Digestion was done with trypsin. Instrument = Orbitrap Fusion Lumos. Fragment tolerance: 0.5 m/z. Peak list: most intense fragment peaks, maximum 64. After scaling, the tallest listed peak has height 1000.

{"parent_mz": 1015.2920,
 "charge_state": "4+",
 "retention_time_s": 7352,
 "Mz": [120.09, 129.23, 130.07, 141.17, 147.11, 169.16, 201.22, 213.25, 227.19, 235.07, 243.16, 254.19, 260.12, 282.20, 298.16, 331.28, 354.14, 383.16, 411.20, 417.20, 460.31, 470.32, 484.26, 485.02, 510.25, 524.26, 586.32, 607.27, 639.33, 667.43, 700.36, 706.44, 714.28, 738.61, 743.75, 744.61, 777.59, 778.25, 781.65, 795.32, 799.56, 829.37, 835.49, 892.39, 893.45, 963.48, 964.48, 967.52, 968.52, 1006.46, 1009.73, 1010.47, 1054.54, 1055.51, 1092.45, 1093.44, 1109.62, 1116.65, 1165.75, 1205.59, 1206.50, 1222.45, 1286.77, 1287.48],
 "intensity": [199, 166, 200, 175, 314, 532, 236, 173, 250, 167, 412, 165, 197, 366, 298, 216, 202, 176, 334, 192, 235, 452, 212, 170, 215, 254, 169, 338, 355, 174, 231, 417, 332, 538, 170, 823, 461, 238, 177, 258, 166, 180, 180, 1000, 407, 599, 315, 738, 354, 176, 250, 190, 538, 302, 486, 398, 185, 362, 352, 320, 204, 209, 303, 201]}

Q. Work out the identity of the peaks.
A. y1 147.11, y2 260.12, y3 331.28, y4 460.31, y5 607.27, y6 706.44, y7 835.49, y8 892.39, y9 963.48, y10 1092.45, y11 1205.59, b2 235.07, b10 1109.62, b18^2 1009.73, b20^3 744.61, b21^2 1165.75, b21^3 777.59, b22^2 1222.45, b23^2 1286.77, y1-17 130.07, y2-17 243.16, b4-18 417.20, immonium F 120.09, y8 isotope 893.45, y9 isotope 964.48, y10 isotope 1093.44

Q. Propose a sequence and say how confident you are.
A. SM(ox)TVTTMGQRPTKPLPFQVNVIEPAILEAGEVFEAIK [0.95]; else SMTVTTM(ox)GQRPTKPLPFQVNVIEPAILEAGEVFEAIK [0.05]

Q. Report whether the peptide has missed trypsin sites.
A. No missed sites.

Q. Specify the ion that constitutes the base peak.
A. The annotation at m/z 892.39 is y8, which stands for the last 8 residues (GEVFEAIK), charge 1+.